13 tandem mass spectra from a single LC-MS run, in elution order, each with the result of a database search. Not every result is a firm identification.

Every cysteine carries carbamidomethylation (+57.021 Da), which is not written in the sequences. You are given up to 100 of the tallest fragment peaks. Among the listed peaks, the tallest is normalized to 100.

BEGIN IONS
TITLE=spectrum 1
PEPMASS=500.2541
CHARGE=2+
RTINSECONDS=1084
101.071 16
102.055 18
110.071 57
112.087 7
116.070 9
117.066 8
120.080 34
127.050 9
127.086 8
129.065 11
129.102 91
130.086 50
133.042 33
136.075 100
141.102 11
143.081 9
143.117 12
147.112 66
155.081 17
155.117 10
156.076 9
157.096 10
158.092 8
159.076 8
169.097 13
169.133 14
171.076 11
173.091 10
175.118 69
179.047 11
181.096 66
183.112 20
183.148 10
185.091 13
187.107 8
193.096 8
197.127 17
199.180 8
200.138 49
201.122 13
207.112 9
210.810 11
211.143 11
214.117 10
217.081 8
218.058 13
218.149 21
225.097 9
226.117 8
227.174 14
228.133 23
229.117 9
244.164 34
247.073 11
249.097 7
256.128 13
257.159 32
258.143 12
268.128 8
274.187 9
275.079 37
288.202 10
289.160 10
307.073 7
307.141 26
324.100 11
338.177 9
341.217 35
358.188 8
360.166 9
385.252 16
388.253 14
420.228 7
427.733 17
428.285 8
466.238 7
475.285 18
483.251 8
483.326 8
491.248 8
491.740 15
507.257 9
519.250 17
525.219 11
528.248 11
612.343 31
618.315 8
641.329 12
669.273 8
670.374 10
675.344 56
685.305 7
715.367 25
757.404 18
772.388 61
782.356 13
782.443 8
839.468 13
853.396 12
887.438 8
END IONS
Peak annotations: 147.112 is y1, 218.149 is y2, 388.253 is y4, 475.285 is y5, 612.343 is y6, 782.443 is y8, 839.468 is y9, 218.058 is b2, 275.079 is b3, 525.219 is b5, 669.273 is b7, 782.356 is b8, 853.396 is b9, 129.102 is y1-H2O, 130.086 is y1-NH3, 200.138 is y2-H2O, 201.122 is y2-NH3, 133.042 is a1, 491.248 is p-H2O++, 491.740 is p-NH3++, 228.133 is internal GGI, 258.143 is internal SGL, 338.177 is internal IHS, 110.071 is immonium H
Match: CGGIHSGLAK
Confidence: confident, 99%
Mods: only the fixed ones
Precursor error: -3.1 ppm
Share of listed intensity explained: 34%
Backbone bonds with an ion: 9 of 9
From protein: ATP synthase subunit gamma (LOC116297776, A0A6P8IB12)
Order not shown by the fragments: none

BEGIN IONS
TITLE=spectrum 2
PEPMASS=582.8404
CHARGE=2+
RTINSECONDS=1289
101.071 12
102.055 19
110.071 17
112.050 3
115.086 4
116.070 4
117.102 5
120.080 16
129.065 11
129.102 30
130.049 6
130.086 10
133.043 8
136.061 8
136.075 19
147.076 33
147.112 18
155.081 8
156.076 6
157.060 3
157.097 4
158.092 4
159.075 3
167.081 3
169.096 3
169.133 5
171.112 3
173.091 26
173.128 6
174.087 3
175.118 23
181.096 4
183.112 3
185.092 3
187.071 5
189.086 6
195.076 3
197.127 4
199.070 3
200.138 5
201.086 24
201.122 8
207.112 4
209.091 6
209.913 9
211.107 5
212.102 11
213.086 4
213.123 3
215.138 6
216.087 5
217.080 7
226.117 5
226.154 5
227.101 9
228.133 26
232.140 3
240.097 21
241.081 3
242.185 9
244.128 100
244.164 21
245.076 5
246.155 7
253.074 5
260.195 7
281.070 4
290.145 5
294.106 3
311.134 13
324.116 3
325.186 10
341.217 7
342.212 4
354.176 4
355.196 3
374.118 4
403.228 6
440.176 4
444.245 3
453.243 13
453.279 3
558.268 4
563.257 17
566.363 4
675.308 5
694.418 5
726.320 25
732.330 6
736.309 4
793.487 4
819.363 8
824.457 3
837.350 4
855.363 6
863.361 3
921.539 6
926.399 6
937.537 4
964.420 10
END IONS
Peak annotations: 147.112 is y1, 244.164 is y2, 341.217 is y3, 694.418 is y6, 824.457 is b7, 129.102 is y1-H2O, 130.086 is y1-NH3, 226.154 is y2-H2O, 240.097 is b2-NH3, 453.243 is b4-H2O, 101.071 is a1, 342.212 is a3
Match: QQLTPQKPPK
Confidence: tentative, 50%

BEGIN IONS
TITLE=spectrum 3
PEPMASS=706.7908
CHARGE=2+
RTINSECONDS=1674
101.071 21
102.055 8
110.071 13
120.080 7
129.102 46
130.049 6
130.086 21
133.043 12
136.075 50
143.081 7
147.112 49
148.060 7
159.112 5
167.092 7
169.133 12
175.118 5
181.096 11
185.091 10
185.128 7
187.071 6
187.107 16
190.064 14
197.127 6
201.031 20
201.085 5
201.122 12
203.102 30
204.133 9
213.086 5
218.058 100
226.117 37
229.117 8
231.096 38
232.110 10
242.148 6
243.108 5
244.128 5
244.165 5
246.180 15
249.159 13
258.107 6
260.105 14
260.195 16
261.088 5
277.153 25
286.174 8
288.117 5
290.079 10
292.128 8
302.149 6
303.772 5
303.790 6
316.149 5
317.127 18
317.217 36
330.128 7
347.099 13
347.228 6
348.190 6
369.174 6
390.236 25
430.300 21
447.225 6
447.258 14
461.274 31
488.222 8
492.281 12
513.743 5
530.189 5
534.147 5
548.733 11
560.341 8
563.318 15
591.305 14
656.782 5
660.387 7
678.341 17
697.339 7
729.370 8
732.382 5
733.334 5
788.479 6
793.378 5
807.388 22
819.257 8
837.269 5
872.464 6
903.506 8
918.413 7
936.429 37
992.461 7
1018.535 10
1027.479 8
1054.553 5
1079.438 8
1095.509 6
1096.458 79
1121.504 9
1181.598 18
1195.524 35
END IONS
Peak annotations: 147.112 is y1, 260.195 is y2, 492.281 is y4, 563.318 is y5, 678.341 is y6, 807.388 is y7, 936.429 is y8, 1096.458 is y9, 548.733 is y9++, 1195.524 is y10, 218.058 is b2, 317.127 is b3, 129.102 is y1-H2O, 130.086 is y1-NH3, 918.413 is y8-H2O, 1079.438 is y9-NH3, 190.064 is a2, 288.117 is internal DAT, 534.147 is internal CEED, 102.055 is immonium E, 133.043 is immonium C(cam)
Match: GCVCEEDATMIK
Confidence: confident, 99%
Mods: only the fixed ones
Precursor error: -7.9 ppm
Share of listed intensity explained: 38%
Backbone bonds with an ion: 9 of 11
From protein: Cytochrome c oxidase subunit 5B, mitochondrial-like (LOC116293576, A0A6P8HW62)
Order not shown by the fragments: G1-C2, T9-M10

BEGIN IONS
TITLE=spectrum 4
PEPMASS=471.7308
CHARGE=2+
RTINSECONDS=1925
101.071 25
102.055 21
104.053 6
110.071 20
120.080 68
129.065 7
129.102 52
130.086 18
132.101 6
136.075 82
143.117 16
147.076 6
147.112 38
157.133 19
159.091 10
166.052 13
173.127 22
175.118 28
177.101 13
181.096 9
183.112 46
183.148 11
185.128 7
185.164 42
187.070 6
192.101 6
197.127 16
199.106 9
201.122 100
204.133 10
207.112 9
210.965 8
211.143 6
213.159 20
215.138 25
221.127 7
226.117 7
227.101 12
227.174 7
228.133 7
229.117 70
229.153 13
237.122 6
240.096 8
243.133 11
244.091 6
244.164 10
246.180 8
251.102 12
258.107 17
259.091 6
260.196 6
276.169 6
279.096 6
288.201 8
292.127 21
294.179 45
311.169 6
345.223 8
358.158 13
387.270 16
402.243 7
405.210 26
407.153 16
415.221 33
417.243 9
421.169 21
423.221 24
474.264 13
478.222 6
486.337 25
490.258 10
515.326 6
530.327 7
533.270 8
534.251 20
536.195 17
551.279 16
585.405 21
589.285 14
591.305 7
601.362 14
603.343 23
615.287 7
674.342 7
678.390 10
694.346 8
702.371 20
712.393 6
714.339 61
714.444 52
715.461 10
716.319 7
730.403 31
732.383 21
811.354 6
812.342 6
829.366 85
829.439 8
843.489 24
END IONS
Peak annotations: 147.112 is y1, 294.179 is y2, 423.221 is y3, 551.279 is y4, 714.339 is y5, 829.366 is y6, 229.117 is b2, 129.102 is y1-H2O, 130.086 is y1-NH3, 276.169 is y2-H2O, 405.210 is y3-H2O, 533.270 is y4-H2O, 534.251 is y4-NH3, 811.354 is y6-H2O, 812.342 is y6-NH3, 201.122 is a2, 407.153 is internal DYQ, 421.169 is internal YQE, 536.195 is internal DYQE, 101.071 is immonium Q, 102.055 is immonium E, 120.080 is immonium F, 136.075 is immonium Y
Match: LDYQEFK
Confidence: confident, 99%
Mods: none
Precursor error: -2.5 ppm
Share of listed intensity explained: 45%
Backbone bonds with an ion: 6 of 6
From protein: Spectrin alpha chain, non-erythrocytic 1-like (LOC116308157, A0A6P8J9G7)
Order not shown by the fragments: none

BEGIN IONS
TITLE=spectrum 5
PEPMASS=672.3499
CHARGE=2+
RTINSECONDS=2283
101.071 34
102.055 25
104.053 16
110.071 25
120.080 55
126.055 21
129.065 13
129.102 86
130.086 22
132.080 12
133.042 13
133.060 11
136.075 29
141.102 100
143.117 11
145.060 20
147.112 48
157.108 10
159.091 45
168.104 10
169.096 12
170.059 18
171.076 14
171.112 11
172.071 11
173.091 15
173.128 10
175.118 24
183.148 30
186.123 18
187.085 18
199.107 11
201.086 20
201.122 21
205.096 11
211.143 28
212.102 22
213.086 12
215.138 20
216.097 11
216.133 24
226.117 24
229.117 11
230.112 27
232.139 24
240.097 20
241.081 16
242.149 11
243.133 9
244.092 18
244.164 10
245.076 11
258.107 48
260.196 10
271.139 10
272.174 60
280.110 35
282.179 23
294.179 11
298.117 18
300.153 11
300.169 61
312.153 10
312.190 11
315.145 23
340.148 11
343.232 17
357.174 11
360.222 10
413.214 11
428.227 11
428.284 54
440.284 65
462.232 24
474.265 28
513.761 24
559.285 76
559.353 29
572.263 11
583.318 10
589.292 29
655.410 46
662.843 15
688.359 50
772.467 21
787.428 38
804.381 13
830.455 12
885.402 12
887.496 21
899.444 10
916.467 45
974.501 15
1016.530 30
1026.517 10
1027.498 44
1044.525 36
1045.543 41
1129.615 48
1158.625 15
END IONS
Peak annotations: 147.112 is y1, 360.222 is y3, 474.265 is y4, 589.292 is y5, 688.359 is y6, 787.428 is y7, 916.467 is y8, 1044.525 is y9, 300.169 is b2, 428.227 is b3, 129.102 is y1-H2O, 130.086 is y1-NH3, 572.263 is y5-NH3, 899.444 is y8-NH3, 1026.517 is y9-H2O, 1027.498 is y9-NH3, 513.761 is y9-H2O++, 272.174 is a2, 357.174 is internal QEV, 101.071 is immonium Q, 102.055 is immonium E, 159.091 is immonium W
Match: IWQEVVDNNVK
Confidence: confident, 99%
Mods: none
Precursor error: -2.1 ppm
Share of listed intensity explained: 30%
Backbone bonds with an ion: 8 of 10
From protein: Beta-hexosaminidase (LOC116287940, A0A6P8HD84)
Order not shown by the fragments: I1-W2, N9-V10

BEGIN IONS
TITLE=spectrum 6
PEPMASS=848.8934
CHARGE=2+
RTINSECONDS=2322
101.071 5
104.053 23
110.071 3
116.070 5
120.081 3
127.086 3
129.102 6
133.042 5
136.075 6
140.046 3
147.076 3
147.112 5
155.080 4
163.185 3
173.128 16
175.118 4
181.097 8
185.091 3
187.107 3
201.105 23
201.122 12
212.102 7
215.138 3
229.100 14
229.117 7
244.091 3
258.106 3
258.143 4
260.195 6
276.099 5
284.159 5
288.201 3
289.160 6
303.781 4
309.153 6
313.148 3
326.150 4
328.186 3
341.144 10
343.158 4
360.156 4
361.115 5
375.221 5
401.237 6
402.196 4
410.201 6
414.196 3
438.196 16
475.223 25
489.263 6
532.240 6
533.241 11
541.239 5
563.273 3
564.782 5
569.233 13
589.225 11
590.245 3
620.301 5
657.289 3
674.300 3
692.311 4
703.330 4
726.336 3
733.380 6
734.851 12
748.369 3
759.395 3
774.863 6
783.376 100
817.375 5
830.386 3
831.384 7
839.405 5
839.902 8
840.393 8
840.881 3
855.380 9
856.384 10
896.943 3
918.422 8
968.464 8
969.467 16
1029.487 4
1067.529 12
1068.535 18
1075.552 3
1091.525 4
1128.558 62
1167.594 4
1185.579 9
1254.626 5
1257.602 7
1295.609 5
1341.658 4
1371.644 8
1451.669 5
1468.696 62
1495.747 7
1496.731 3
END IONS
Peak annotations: 175.118 is y1, 289.160 is y2, 475.223 is y4, 590.245 is y5, 703.330 is y6, 817.375 is y7, 918.422 is y8, 1128.558 is y10, 564.782 is y10++, 1257.602 is y11, 1371.644 is y12, 1468.696 is y13, 734.851 is y13++, 783.376 is y14++, 229.100 is b2, 326.150 is b3, 569.233 is b5, 620.301 is y11-H2O++, 1451.669 is y13-NH3, 726.336 is y13-NH3++, 774.863 is y14-NH3++, 201.105 is a2, 541.239 is a5, 201.122 is internal ID-CO, 212.102 is internal PN, 215.138 is internal LT, 229.117 is internal ID, 244.091 is internal NE, 309.153 is internal PPN, 341.144 is internal PNE, 343.158 is internal NID, 438.196 is internal PPNE, 104.053 is immonium M
Match: MPPNEPLTNIDGENR
Confidence: fairly confident, 90%
Mods: none
Precursor error: -9.7 ppm
Share of listed intensity explained: 56%
Backbone bonds with an ion: 12 of 14
From protein: Multifunctional fusion protein (LOC116293545, A0A6P8HW32)
Order not shown by the fragments: P6-L7, G12-E13

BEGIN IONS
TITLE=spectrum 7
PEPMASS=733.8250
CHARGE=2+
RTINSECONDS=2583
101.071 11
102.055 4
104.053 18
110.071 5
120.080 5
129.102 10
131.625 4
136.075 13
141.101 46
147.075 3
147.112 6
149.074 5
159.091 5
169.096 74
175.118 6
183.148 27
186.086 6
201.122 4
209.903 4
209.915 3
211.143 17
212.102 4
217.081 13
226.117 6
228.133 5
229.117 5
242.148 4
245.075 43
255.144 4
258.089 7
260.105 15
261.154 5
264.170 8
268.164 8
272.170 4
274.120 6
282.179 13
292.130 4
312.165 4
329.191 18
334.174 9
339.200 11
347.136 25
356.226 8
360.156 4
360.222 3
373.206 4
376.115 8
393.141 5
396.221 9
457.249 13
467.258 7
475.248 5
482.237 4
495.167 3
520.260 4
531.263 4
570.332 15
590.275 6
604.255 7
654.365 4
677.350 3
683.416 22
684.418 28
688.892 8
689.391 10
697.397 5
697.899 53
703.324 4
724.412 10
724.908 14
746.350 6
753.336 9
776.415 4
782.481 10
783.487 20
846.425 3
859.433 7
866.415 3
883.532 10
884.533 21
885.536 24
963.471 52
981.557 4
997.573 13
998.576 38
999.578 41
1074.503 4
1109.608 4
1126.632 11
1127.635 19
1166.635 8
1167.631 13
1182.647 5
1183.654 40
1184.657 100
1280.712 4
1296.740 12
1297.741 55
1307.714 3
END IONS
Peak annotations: 147.112 is y1, 261.154 is y2, 360.222 is y3, 475.248 is y4, 590.275 is y5, 753.336 is y6, 866.415 is y7, 963.471 is y8, 482.237 is y8++, 245.075 is b2, 376.115 is b3, 129.102 is y1-H2O, 1074.503 is y9-NH3, 217.081 is a2, 101.071 is immonium Q, 102.055 is immonium E, 104.053 is immonium M, 136.075 is immonium Y
Match: DEMQPLYDDVNK
Confidence: confident, 99%
Mods: none
Precursor error: -2.8 ppm
Share of listed intensity explained: 17%
Backbone bonds with an ion: 10 of 11
From protein: Nesprin-1-like (LOC116308019, A0A6P8J3K3)
Order not shown by the fragments: D1-E2

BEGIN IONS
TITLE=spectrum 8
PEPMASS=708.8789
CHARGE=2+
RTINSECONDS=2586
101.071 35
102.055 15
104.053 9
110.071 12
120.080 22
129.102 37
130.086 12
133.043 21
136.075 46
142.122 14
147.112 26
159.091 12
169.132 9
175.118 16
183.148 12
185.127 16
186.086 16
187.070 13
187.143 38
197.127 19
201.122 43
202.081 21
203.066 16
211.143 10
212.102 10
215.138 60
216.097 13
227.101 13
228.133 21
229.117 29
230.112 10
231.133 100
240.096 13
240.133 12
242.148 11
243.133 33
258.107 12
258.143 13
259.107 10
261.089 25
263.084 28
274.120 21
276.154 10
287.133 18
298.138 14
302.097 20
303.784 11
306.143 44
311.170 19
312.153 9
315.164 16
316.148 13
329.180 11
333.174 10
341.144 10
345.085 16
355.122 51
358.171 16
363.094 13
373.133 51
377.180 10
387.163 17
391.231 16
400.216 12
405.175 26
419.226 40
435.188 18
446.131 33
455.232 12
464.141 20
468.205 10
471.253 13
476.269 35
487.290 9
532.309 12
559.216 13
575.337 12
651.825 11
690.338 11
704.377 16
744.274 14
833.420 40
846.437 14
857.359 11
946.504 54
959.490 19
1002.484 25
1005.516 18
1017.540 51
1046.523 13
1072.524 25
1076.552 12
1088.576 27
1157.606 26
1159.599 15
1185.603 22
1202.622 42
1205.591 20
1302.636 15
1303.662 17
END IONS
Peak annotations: 147.112 is y1, 276.154 is y2, 476.269 is y4, 575.337 is y5, 704.377 is y6, 833.420 is y7, 946.504 is y8, 1017.540 is y9, 1088.576 is y10, 1202.622 is y11, 1303.662 is y12, 215.138 is b2, 329.180 is b3, 400.216 is b4, 471.253 is b5, 129.102 is y1-H2O, 130.086 is y1-NH3, 258.143 is y2-H2O, 1185.603 is y11-NH3, 197.127 is b2-H2O, 311.170 is b3-H2O, 312.153 is b3-NH3, 187.143 is a2, 287.133 is internal TNA, 298.138 is internal EVS-H2O, 316.148 is internal EVS, 358.171 is internal TNAA, 102.055 is immonium E
Match: ITNAALEEVSLEK
Confidence: confident, 99%
Mods: none
Precursor error: -5.3 ppm
Share of listed intensity explained: 32%
Backbone bonds with an ion: 11 of 12
From protein: Uncharacterized protein LOC116299189 (LOC116299189, A0A6P8ICU6)
Order not shown by the fragments: S10-L11

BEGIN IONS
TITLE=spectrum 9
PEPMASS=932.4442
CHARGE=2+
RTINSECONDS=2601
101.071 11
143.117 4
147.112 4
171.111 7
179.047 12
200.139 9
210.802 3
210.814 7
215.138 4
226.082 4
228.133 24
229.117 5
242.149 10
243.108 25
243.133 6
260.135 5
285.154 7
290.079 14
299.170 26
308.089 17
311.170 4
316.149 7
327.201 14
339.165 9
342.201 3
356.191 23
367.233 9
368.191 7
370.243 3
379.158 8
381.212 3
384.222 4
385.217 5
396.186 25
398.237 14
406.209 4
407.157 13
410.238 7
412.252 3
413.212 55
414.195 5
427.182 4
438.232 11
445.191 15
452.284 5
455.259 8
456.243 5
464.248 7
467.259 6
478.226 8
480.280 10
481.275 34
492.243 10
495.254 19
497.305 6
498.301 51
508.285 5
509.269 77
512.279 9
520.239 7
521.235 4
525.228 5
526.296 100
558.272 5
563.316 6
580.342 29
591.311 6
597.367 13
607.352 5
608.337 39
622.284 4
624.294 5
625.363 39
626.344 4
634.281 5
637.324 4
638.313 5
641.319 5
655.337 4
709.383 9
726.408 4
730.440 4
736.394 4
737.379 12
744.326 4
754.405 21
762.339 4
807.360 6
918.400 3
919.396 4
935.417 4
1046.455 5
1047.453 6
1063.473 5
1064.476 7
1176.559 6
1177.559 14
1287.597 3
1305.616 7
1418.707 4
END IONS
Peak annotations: 147.112 is y1, 406.209 is y3, 521.235 is y4, 622.284 is y5, 807.360 is y7, 935.417 is y8, 1063.473 is y9, 1176.559 is y10, 1305.616 is y11, 1418.707 is y12, 316.149 is b3, 445.191 is b4, 558.272 is b5, 918.400 is y8-NH3, 1046.455 is y9-NH3, 1287.597 is y11-H2O, 427.182 is b4-H2O, 101.071 is immonium Q, 919.396 is y8-NH3 isotope, 1047.453 is y9-NH3 isotope, 1064.476 is y9 isotope, 1177.559 is y10 isotope
Match: SDLELQ[Deamidated]LQQGQTDQMK via the M+1 peak
Confidence: leaning, 75%
Lower-ranked matches: SDLELQLQ[Deamidated]QGQTDQMK via the M+1 peak [doubtful, 10%]
From protein: Structural maintenance of chromosomes flexible hinge domain-containing protein 1-like isoform X1 (LOC116290087, A0A6P8HJR6)

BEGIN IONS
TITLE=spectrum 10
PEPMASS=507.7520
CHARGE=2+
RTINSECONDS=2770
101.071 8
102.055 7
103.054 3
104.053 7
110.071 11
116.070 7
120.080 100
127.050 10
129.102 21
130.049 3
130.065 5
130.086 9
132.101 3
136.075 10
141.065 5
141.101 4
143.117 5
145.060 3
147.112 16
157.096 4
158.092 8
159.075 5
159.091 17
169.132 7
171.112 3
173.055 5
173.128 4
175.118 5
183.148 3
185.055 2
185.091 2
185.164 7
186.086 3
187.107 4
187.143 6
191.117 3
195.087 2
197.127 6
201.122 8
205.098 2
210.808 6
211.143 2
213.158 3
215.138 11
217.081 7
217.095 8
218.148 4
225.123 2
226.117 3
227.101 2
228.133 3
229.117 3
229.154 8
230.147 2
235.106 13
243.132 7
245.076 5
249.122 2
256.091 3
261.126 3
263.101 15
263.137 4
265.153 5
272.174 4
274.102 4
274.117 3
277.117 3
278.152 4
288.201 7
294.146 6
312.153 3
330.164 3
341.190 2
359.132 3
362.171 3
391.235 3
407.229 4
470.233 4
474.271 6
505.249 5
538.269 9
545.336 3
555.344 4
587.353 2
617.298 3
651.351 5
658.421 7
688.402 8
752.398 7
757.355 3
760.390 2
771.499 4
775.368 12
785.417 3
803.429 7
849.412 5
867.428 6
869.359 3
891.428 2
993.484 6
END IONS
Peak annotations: 147.112 is y1, 278.152 is y2, 391.235 is y3, 538.269 is y4, 651.351 is y5, 752.398 is y6, 867.428 is y7, 263.101 is b2, 129.102 is y1-H2O, 130.086 is y1-NH3, 261.126 is y2-NH3, 474.271 is y4-CH4SO, 587.353 is y5-CH4SO, 688.402 is y6-CH4SO, 803.429 is y7-CH4SO, 849.412 is y7-H2O, 235.106 is a2, 312.153 is internal DTI-H2O, 330.164 is internal DTI, 362.171 is internal TIM[Oxidation], 505.249 is internal IM[Oxidation]IM, 104.053 is immonium M, 120.080 is immonium F
Match: FDTIM[Oxidation]IMK
Confidence: tentative, 55%
Lower-ranked matches: FDTIMIM[Oxidation]K [tentative, 45%]
From protein: Gelsolin-like protein 1 isoform X1 (LOC116300252, A0A6P8IE70)

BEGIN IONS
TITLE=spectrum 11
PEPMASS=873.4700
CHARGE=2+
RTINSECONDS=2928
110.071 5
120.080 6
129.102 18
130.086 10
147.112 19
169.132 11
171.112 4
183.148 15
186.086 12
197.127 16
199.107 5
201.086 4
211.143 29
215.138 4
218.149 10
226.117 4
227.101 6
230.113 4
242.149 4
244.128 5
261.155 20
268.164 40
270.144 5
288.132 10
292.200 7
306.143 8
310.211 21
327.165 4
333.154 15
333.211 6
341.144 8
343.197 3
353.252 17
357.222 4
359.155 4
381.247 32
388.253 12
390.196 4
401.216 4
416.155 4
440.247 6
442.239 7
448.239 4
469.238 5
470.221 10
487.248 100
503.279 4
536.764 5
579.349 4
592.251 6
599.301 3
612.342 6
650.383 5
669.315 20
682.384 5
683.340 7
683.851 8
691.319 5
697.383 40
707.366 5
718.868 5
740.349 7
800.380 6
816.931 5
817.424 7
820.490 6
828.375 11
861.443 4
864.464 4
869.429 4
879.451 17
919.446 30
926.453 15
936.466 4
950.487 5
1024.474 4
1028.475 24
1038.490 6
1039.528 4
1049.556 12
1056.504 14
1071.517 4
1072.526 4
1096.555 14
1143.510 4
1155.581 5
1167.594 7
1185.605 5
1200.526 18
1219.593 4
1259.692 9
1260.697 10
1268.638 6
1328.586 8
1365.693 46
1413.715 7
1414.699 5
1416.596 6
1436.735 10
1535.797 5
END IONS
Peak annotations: 147.112 is y1, 261.155 is y2, 390.196 is y3, 487.248 is y4, 697.383 is y6, 869.429 is y8, 926.453 is y9, 1039.528 is y10, 1096.555 is y11, 1167.594 is y12, 1268.638 is y13, 1365.693 is y14, 1436.735 is y15, 718.868 is y15++, 1535.797 is y16, 816.931 is y17++, 211.143 is b2, 310.211 is b3, 381.247 is b4, 579.349 is b6, 650.383 is b7, 820.490 is b9, 1049.556 is b12, 1259.692 is b14, 129.102 is y1-H2O, 130.086 is y1-NH3, 244.128 is y2-NH3, 469.238 is y4-H2O, 470.221 is y4-NH3, 292.200 is b3-H2O, 183.148 is a2, 353.252 is a4, 864.464 is p-H2O++, 169.132 is internal PV-CO, 171.112 is internal VA, 197.127 is internal PV, 199.107 is internal PT, 227.101 is internal PE, 230.113 is internal TAG, 242.149 is internal AGI, 268.164 is internal PVA, 270.144 is internal APT, 327.165 is internal PTAG, 341.144 is internal PEN, 343.197 is internal TAGI, 440.247 is internal PTAGI, 1260.697 is b14 isotope
Match: LPVAPTAGIGGDPIPENK
Confidence: confident, 99%
Mods: none
Precursor error: -6.0 ppm
Share of listed intensity explained: 61%
Backbone bonds with an ion: 15 of 17
From protein: EF-hand domain-containing protein 1-like (LOC116292135, A0A6P8HRE0)
Order not shown by the fragments: G11-D12, P13-I14

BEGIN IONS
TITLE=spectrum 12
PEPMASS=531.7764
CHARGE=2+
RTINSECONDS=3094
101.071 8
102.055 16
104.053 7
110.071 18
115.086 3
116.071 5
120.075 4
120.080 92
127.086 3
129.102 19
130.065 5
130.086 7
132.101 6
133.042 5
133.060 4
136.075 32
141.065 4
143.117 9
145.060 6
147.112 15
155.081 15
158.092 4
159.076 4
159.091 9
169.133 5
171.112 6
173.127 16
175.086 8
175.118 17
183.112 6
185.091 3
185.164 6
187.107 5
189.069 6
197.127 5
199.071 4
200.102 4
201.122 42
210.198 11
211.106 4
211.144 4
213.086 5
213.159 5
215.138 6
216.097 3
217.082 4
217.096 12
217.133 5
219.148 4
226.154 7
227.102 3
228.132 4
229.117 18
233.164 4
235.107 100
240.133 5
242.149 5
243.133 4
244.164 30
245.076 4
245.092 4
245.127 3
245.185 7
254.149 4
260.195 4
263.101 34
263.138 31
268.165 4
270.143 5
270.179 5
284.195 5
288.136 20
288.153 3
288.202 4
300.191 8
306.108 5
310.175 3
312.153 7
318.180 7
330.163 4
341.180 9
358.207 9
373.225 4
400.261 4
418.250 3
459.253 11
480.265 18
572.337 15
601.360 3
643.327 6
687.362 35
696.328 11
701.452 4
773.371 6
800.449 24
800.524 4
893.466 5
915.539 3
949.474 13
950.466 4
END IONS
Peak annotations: 147.112 is y1, 244.164 is y2, 358.207 is y3, 459.253 is y4, 572.337 is y5, 687.362 is y6, 800.449 is y7, 263.101 is b2, 129.102 is y1-H2O, 130.086 is y1-NH3, 226.154 is y2-H2O, 341.180 is y3-NH3, 245.092 is b2-H2O, 235.107 is a2, 312.153 is internal DIT-H2O, 330.163 is internal DIT, 120.080 is immonium F
Match: DFLDITNPK
Confidence: confident, 99%
Mods: none
Precursor error: -1.0 ppm
Share of listed intensity explained: 41%
Backbone bonds with an ion: 7 of 8
From protein: Ubiquitin recognition factor in ER-associated degradation protein 1-like (LOC116293998, A0A6P8HNW1)
Order not shown by the fragments: D1-F2

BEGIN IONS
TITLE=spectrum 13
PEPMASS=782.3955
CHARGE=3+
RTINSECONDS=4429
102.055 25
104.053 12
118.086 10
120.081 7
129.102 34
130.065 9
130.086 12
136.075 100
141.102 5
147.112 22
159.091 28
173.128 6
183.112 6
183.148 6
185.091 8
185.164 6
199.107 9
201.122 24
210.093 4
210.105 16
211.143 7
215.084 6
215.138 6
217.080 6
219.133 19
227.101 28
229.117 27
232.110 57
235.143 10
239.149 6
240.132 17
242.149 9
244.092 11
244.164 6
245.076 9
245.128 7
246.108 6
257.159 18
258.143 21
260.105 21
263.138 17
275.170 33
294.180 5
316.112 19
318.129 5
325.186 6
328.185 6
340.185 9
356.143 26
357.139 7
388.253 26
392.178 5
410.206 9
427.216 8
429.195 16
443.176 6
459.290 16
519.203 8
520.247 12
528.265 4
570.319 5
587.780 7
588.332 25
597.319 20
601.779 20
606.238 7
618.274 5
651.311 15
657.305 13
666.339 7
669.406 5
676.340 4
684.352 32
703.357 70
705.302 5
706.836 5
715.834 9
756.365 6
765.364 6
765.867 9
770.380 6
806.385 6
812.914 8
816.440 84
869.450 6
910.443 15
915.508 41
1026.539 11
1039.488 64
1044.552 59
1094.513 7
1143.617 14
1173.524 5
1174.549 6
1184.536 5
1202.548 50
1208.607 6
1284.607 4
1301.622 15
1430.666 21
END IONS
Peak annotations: none
Match: no confident match

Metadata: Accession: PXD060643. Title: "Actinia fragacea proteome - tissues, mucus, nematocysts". Source organism: Actinia fragacea. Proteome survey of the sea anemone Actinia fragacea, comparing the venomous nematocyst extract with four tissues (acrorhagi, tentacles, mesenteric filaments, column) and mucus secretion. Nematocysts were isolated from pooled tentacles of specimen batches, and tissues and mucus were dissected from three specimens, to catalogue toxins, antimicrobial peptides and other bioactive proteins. Recorded for this sample: extract: SDT buffer protein extract, trypsin digest. Digested with trypsin. The instrument was Q Exactive HF, and the fragmentation method was HCD.